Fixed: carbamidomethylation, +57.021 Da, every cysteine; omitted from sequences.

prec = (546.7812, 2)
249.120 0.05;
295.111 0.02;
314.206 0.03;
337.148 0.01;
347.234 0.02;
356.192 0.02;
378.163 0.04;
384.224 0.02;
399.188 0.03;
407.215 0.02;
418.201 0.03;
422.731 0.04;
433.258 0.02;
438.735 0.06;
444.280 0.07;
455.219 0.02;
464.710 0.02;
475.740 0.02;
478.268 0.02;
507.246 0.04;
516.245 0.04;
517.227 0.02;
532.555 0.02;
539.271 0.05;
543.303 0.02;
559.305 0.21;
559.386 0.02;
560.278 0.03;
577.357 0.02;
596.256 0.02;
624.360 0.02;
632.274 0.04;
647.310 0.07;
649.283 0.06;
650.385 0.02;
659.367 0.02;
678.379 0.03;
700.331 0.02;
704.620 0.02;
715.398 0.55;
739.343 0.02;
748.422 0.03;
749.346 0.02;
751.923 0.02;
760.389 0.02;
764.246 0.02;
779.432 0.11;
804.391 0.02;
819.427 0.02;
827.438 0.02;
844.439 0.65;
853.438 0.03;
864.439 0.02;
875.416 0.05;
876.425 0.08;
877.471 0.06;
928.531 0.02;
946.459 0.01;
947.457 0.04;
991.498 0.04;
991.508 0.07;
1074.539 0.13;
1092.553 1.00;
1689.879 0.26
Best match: TFEGVDPK[Lactyl]K [possible] or TFEGVDPKK[Lactyl] [unlikely]
What each peak is (best match): y2 (347.23), y3 (444.28), y4 (559.31), y6 (715.40), y7 (844.44), y7++ (422.73), y8 (991.51), b2 (249.12), b3 (378.16), b6 (649.28), b8 (946.46), b5-H2O (516.25), precursor (1092.55)

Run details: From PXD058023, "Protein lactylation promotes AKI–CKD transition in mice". The sample was sourced from Mus musculus. Sample conditions: material: kidney. Enzyme: trypsin. Spectra from timsTOF Pro. Where isotope peaks gave a fragment's charge, it was converted to its singly charged m/z.